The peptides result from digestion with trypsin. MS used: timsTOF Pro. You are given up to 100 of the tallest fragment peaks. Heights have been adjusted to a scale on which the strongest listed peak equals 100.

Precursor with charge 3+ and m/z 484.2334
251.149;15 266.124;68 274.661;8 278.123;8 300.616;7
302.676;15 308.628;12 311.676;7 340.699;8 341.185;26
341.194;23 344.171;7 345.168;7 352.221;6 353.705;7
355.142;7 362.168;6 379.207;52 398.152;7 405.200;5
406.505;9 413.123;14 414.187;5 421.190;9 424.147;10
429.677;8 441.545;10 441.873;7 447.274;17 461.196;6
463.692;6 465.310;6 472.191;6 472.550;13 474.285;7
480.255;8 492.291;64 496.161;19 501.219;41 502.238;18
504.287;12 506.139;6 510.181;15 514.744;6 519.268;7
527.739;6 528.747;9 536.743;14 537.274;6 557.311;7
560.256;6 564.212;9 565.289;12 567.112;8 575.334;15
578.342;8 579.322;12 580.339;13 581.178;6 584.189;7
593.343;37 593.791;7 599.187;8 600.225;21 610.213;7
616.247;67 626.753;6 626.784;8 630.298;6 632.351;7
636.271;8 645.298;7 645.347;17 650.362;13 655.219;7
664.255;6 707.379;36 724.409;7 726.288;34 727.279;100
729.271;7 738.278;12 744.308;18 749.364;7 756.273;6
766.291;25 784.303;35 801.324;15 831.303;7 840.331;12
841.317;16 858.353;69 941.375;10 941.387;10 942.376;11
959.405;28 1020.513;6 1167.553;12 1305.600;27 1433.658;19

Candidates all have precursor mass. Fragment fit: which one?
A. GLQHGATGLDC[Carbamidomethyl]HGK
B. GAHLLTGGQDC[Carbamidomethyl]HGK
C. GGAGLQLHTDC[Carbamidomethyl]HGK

Option B.

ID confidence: 99%
Peaks accounted for:
m/z 251.149: int HL
m/z 266.124: b_3
m/z 308.628: y_5++
m/z 341.194: y_3
m/z 379.207: b_4
m/z 413.123: int DC[Carbamidomethyl]H
m/z 429.677: y_8++
m/z 441.545: y_12+++
m/z 474.285: b_5-H2O
m/z 492.291: b_5
m/z 501.219: y_4
m/z 527.739: y_10-H2O++
m/z 536.743: y_10++
m/z 575.334: b_6-H2O
m/z 593.343: b_6
m/z 616.247: y_5
m/z 632.351: b_7-H2O
m/z 650.362: b_7
m/z 707.379: b_8
m/z 726.288: y_6-H2O
m/z 727.279: y_6-NH3
m/z 744.308: y_6
m/z 784.303: y_7-NH3
m/z 801.324: y_7
m/z 840.331: y_8-H2O
m/z 841.317: y_8-NH3
m/z 858.353: y_8
m/z 941.387: y_9-H2O
m/z 942.376: y_9-NH3
m/z 959.405: y_9
m/z 1167.553: y_11-H2O
m/z 1305.600: y_12-NH3